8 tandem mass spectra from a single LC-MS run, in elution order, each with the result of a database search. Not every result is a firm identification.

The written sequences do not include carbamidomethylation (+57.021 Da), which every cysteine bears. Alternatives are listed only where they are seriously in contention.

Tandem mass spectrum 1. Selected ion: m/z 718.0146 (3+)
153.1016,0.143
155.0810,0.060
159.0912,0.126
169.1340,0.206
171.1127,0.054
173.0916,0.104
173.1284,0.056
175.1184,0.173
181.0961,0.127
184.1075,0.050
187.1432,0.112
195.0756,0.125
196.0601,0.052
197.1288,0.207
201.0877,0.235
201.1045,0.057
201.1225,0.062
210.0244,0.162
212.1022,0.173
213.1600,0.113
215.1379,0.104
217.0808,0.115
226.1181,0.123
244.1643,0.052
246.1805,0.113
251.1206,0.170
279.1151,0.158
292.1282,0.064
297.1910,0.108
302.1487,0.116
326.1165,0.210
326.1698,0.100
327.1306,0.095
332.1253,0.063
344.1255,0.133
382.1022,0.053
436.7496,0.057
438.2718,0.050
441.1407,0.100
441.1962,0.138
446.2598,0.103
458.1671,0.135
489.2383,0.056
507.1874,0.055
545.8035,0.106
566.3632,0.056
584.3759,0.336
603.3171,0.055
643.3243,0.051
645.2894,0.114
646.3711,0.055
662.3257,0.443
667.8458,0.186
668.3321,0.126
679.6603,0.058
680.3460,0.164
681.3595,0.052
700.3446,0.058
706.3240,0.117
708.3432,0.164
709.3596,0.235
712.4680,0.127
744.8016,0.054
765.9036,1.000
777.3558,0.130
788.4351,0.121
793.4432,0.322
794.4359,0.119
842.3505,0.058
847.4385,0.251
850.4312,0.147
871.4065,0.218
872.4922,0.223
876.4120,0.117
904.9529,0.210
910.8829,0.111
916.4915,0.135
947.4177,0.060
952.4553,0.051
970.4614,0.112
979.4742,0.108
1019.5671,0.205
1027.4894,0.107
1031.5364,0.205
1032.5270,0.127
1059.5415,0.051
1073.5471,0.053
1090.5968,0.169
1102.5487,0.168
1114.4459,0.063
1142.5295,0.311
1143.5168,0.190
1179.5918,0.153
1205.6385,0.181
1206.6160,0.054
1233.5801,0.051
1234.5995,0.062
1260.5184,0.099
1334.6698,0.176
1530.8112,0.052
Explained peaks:
mz,ion
246.1805,y2
244.1643,y4^2+
584.3759,y5
712.4680,y6
872.4922,y7
436.7496,y7^2+
1019.5671,y8
1090.5968,y9
545.8035,y9^2+
1205.6385,y10
603.3171,y10^2+
1334.6698,y11
667.8458,y11^2+
1530.8112,y13
765.9036,y13^2+
847.4385,y14^2+
904.9529,y15^2+
970.4614,y16^2+
679.6603,y17^3+
212.1022,b2
458.1671,b4
195.0756,b2-17
326.1165,b3-17
441.1407,b4-17
1114.4459,b10-18
184.1075,a2
326.1698,internal PVE
344.1255,internal PMD
438.2718,internal PQLV
441.1962,internal PVED
507.1874,internal PMDY
Shortlist: {"NPMDYPVEDAFCKPQLVK isolated at M+1": "90%"}
Matched intensity: 37%
Order taken from the database: P6-V7, Q15-L16, V17-K18

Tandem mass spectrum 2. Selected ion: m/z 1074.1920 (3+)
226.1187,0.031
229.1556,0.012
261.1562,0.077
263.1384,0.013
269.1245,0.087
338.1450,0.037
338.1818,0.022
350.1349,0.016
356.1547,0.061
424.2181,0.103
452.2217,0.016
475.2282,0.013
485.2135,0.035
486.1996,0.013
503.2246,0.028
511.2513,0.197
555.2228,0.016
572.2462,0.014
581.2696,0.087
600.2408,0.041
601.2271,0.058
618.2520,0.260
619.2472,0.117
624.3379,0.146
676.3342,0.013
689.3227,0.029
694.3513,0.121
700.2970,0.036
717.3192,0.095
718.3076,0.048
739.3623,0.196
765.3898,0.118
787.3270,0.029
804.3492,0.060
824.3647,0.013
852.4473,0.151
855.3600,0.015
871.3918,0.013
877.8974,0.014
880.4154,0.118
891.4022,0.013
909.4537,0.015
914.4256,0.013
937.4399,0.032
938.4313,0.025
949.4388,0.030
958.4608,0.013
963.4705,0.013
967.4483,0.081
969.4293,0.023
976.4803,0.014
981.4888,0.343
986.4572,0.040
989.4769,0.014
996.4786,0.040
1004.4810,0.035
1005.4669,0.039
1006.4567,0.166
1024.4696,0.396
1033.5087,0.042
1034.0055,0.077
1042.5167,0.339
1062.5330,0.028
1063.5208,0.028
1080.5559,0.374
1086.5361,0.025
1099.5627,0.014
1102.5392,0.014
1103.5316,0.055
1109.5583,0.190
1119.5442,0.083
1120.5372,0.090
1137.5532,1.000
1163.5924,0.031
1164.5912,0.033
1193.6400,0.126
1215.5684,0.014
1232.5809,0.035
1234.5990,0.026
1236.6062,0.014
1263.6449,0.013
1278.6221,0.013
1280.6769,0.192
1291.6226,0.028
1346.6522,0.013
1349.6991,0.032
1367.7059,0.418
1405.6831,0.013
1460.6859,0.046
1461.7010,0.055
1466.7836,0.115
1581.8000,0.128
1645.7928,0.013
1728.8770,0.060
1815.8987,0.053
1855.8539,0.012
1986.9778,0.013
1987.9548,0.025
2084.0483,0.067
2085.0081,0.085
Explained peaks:
mz,ion
261.1562,y2
424.2181,y3
511.2513,y4
624.3379,y5
739.3623,y6
852.4473,y7
981.4888,y8
1080.5559,y9
1193.6400,y10
1280.6769,y11
1367.7059,y12
1466.7836,y13
1581.8000,y14
1728.8770,y15
1815.8987,y16
1986.9778,y18
1042.5167,y19^2+
338.1818,b3
452.2217,b4
581.2696,b5
694.3513,b6
765.3898,b7
880.4154,b8
967.4483,b9
1024.4696,b10
1137.5532,b11
1234.5990,b12
1291.6226,b13
1405.6831,b14
877.8974,b17^2+
1120.5372,b22^2+
963.4705,y8-18
1063.5208,y9-17
1263.6449,y11-17
1349.6991,y12-18
1033.5087,y19-18^2+
1034.0055,y19-17^2+
676.3342,b6-18
949.4388,b9-18
475.2282,b9-18^2+
1006.4567,b10-18
1119.5442,b11-18
1005.4669,b20-18^2+
1346.6522,b26-18^2+
996.4786,a10
1109.5583,a11
269.1245,internal PGN
350.1349,internal SFN(deam)
356.1547,internal PGNS
503.2246,internal PGNSF
618.2520,internal PGNSFN(deam)
Shortlist: {"LSHNELADSGIPGNSFN(deam)VSSLVELDLSYNK": "99%"}
Matched intensity: 81%
Order taken from the database: L1-H3, N29-K30

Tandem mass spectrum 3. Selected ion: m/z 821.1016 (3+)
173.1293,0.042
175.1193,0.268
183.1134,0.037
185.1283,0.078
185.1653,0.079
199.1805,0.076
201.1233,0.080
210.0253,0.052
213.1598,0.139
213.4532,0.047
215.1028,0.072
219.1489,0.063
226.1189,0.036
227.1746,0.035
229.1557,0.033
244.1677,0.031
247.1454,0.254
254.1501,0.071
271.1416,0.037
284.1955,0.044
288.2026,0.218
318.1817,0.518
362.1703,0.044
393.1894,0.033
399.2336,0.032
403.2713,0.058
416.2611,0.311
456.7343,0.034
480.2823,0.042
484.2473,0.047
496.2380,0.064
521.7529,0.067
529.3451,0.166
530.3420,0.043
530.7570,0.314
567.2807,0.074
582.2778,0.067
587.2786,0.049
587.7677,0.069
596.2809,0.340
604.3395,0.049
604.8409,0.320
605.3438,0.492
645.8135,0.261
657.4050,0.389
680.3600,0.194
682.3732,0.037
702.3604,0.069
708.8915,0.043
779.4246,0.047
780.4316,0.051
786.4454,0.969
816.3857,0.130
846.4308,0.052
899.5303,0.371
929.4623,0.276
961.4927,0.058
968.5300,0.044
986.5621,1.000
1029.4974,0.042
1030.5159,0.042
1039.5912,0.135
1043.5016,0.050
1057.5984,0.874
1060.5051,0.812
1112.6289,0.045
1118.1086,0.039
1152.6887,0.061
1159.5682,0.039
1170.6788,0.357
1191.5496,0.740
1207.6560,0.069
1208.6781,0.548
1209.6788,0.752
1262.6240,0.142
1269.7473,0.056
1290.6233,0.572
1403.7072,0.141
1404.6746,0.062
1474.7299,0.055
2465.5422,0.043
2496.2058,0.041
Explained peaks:
mz,ion
175.1193,y1
288.2026,y2
416.2611,y3
529.3451,y4
657.4050,y5
786.4454,y6
899.5303,y7
986.5621,y8
1057.5984,y9
1170.6788,y10
1269.7473,y11
816.3857,b7
929.4623,b8
1060.5051,b9
530.7570,b9^2+
1191.5496,b10
596.2809,b10^2+
1290.6233,b11
645.8135,b11^2+
1403.7072,b12
702.3604,b12^2+
1474.7299,b13
399.2336,y3-17
1039.5912,y9-18
1152.6887,y10-18
271.1416,b5-17^2+
521.7529,b9-18^2+
587.2786,b10-18^2+
587.7677,b10-17^2+
1262.6240,a11
173.1293,internal TV-28
183.1134,internal TV-18
185.1283,internal LA
185.1653,internal VL-28
201.1233,internal TV
213.1598,internal VL
284.1955,internal VLA
Shortlist: {"NTVSREELMMVLASLEQLQIR isolated at M+1": "90%"}
Matched intensity: 66%
Order taken from the database: N1-E7

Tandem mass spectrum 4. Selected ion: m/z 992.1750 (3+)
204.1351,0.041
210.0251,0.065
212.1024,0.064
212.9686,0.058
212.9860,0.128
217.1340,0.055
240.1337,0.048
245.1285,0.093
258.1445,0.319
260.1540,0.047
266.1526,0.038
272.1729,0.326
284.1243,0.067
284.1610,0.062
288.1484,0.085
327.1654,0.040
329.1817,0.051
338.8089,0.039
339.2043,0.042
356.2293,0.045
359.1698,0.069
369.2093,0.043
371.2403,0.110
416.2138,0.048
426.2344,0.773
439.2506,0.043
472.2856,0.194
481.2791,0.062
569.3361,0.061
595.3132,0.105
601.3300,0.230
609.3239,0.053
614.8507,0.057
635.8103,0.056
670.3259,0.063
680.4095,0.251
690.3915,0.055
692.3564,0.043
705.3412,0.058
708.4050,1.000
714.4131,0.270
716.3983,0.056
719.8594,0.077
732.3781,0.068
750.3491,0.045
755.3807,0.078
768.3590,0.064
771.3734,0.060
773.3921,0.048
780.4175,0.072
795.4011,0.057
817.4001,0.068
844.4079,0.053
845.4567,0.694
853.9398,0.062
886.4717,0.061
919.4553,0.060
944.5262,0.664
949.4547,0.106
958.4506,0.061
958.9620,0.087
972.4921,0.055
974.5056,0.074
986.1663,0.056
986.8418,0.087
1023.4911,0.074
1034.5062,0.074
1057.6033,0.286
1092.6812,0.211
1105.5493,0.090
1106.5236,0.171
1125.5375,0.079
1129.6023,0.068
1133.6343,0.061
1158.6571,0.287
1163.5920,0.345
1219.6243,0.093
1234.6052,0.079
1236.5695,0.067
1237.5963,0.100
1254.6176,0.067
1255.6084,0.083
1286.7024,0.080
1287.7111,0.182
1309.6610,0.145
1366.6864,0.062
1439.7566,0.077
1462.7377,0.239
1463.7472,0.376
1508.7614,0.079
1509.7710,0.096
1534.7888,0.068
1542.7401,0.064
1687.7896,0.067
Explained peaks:
mz,ion
272.1729,y2
371.2403,y3
472.2856,y4
601.3300,y5
714.4131,y6
845.4567,y7
944.5262,y8
1057.6033,y9
1158.6571,y10
1286.7024,y11
369.2093,b4
1254.6176,b13
1237.5963,b13-17
986.1663,prec-18^3+
Shortlist: {"(ac)-AGVVSTGLIQNGDWTFQTLVMLETVPR": "90%"}
Matched intensity: 29%
Order taken from the database: A1-V4, S5-D13, W14-F16, P26-R27

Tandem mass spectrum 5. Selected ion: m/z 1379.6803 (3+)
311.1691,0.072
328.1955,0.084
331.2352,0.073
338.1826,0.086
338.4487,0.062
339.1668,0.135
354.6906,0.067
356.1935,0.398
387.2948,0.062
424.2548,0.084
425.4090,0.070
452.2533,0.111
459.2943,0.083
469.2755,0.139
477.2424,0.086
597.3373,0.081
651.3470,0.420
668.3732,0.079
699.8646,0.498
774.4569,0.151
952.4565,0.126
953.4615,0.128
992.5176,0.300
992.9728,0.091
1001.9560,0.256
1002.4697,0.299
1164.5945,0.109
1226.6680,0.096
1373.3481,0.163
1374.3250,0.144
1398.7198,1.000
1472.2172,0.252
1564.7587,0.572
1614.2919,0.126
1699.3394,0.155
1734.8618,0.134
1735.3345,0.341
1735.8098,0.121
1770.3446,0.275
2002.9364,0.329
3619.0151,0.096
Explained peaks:
mz,ion
331.2352,y3
459.2943,y4
774.4569,y7
1164.5945,y10
651.3470,y11^2+
1398.7198,y12
699.8646,y12^2+
2002.9364,y18
1001.9560,y18^2+
1472.2172,y27^2+
1564.7587,y29^2+
1614.2919,y30^2+
1735.3345,y33^2+
356.1935,b3
469.2755,b4
597.3373,b5
668.3732,b6
992.9728,y18-18^2+
338.1826,b3-18
339.1668,b3-17
452.2533,b4-17
992.5176,b10-17
328.1955,a3
Shortlist: {"QNLLQAAGNVGQASGELLQ(deam)QIGESDTDPHFQDALMQLAK": "40%", "QNLLQAAGNVGQASGELLQQ(deam)IGESDTDPHFQDALMQLAK": "35%", "QNLLQAAGNVGQ(deam)ASGELLQQIGESDTDPHFQDALMQLAK": "5%"}

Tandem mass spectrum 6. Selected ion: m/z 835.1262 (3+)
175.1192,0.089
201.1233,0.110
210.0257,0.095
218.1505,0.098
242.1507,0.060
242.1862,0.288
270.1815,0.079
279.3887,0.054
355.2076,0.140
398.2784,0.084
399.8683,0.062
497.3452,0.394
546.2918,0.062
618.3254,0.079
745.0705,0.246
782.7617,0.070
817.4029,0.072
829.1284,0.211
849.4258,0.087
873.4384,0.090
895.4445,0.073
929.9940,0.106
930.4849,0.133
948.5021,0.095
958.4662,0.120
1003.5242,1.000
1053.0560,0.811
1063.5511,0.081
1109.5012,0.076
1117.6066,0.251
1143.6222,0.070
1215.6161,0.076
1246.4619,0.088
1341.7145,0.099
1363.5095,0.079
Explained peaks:
mz,ion
218.1505,y2
355.2076,y3
849.4258,y7
873.4384,y15^2+
929.9940,y16^2+
1003.5242,y17^2+
1053.0560,y18^2+
745.0705,y19^3+
782.7617,y20^3+
270.1815,b3
398.2784,b4
497.3452,b5
201.1233,y2-17
930.4849,y8-18
242.1862,a3
829.1284,prec-17^3+
Shortlist: {"GVLKVFLENVIRDAVTYTEHAK isolated at M+1": "90%"}
Matched intensity: 70%
Order taken from the database: G1-V2, E8-V15, T16-E19, A21-K22

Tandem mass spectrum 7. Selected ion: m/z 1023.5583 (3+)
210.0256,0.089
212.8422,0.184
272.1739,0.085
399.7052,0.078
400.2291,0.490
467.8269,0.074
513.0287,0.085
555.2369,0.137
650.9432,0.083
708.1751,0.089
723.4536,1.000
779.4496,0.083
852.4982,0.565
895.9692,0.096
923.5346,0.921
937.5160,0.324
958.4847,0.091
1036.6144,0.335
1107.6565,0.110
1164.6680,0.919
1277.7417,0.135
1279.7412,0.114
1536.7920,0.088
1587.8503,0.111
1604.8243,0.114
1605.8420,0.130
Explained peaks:
mz,ion
400.2291,y4
723.4536,y7
852.4982,y8
923.5346,y9
1036.6144,y10
1107.6565,y11
1164.6680,y12
1277.7417,y13
779.4496,b6
937.5160,b8
1604.8243,b14
895.9692,b15^2+
Shortlist: {"KFLNLYGTPDNIDIWIGAIAEPLLPGAR isolated at M+1": "85%"}
Matched intensity: 78%
Order taken from the database: K1-Y6, G7-T8, P9-I14, P22-L24, P25-R28

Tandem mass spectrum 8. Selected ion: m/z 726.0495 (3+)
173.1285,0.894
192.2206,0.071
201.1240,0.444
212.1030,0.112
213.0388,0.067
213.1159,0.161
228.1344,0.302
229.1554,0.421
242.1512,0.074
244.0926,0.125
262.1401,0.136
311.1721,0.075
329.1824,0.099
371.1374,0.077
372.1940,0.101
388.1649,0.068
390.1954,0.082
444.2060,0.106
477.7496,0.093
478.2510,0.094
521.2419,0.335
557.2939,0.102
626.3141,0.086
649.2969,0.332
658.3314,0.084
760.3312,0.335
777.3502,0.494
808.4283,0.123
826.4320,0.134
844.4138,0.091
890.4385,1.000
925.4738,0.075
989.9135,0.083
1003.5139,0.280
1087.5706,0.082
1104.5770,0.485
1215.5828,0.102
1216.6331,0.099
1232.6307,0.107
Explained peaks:
mz,ion
262.1401,y2
390.1954,y3
521.2419,y4
649.2969,y5
777.3502,y6
890.4385,y7
1003.5139,y8
1104.5770,y9
1232.6307,y10
201.1240,b2
329.1824,b3
444.2060,b4
557.2939,b5
658.3314,b6
372.1940,y3-18
760.3312,y6-17
1215.5828,y10-17
311.1721,b3-18
826.4320,b8-18
173.1285,a2
228.1344,internal VQ
242.1512,internal LQ
244.0926,internal QD
388.1649,internal QQM
Shortlist: {"TVQDLTSVVQTLLQQMQDK isolated at M+1": "90%"}
Matched intensity: 78%
Order taken from the database: T1-V2, S7-V9, D18-K19

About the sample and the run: The sample comes from Homo sapiens. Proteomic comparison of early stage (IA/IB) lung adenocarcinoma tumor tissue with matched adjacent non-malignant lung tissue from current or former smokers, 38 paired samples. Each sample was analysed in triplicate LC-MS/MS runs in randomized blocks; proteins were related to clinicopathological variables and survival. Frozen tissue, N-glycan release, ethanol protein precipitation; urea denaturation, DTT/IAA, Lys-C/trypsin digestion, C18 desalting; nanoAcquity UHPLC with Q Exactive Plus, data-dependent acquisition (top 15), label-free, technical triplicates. Experimental condition: material: lung tissue; clinical group: adjacent non-malignant lung tissue; method: nanoLC-MS/MS, Q Exactive Plus, data-dependent, label-free. The protease here was trypsin. Fragmentation was carried out by HCD.